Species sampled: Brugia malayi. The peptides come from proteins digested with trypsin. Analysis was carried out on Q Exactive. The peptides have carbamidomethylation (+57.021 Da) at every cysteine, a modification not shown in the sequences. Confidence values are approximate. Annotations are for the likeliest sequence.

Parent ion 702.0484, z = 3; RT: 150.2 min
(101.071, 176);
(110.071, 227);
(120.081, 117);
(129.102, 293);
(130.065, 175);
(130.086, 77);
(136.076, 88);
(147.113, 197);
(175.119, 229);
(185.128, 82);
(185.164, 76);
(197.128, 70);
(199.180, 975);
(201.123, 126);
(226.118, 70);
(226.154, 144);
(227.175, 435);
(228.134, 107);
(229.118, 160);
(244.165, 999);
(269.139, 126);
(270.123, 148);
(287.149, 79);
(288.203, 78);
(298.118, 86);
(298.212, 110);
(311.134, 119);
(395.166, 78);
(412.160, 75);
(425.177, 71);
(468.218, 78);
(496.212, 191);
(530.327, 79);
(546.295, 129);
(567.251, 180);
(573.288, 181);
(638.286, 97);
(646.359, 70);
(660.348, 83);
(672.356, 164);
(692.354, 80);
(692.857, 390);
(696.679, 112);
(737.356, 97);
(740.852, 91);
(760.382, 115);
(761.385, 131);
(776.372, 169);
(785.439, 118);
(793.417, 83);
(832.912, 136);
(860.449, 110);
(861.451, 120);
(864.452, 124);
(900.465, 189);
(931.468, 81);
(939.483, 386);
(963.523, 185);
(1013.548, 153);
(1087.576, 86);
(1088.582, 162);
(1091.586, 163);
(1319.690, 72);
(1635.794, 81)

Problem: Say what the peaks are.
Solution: 147.113 y1, 244.165 y2, 573.288 y5, 287.149 y5++, 672.356 y6, 785.439 y7, 900.465 y8, 1013.548 y9, 939.483 y18++, 227.175 b2, 298.212 b3, 793.417 b8, 864.452 b9, 963.523 b10, 1091.586 b11, 546.295 b11++, 1319.690 b13, 660.348 b13++, 129.102 y1-H2O, 130.086 y1-NH3, 226.154 y2-H2O, 199.180 a2, 185.128 int IA, 201.123 int ID-CO, 228.134 int VQ, 229.118 int ID, 395.166 int DHAA, 425.177 int ATDH, 101.071 Q immonium, 110.071 H immonium

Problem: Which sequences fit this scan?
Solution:
1) IIAATDHAAVQIDLVDVDPK - 99%

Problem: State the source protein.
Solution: 40S ribosomal protein S21 (Bma-rps-21, A0A1I9G276), residues 23 to 42.